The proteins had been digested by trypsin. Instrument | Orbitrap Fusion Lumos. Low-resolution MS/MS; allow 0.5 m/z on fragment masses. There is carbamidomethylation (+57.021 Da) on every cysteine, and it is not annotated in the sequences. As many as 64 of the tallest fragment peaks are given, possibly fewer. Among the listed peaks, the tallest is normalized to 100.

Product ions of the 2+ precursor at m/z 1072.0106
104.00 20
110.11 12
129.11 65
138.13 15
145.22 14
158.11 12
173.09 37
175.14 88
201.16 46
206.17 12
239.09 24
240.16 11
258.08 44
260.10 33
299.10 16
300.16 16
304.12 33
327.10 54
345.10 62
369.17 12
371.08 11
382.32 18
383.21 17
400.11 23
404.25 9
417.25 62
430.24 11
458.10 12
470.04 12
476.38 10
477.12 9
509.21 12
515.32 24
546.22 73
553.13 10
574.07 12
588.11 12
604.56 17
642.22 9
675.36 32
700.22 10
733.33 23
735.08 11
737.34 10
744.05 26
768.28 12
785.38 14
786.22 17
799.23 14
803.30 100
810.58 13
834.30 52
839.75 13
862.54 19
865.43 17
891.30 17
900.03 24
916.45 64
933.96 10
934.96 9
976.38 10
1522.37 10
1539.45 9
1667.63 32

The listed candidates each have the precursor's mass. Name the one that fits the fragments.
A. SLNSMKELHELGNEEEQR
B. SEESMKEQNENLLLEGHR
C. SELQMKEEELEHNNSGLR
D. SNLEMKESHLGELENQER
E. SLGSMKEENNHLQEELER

Which one? E, SLGSMKEENNHLQEELER. Matched b and y ions stand at 3 for A, 3 for B, 7 for C, 7 for D and 21 for E.

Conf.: confident, 99%
Annotated peaks: y6 803.30 | y1 175.14 | y4 546.22 | y7 916.45 | y3 417.25 | b4 345.10 | b4-H2O 327.10 | y13++ or a8 834.30 | b2 201.16 | b3 258.08 | a2 173.09 | y2 304.12 | y5 675.36 | y13 1667.63 | y14++ 900.03 | b7 733.33 | y3-NH3 400.11 | Imm-M 104.00 | y6-H2O 785.38 | b5-H2O 458.10 | Imm-H 110.11 | y1-NH3 158.11 | b9 976.38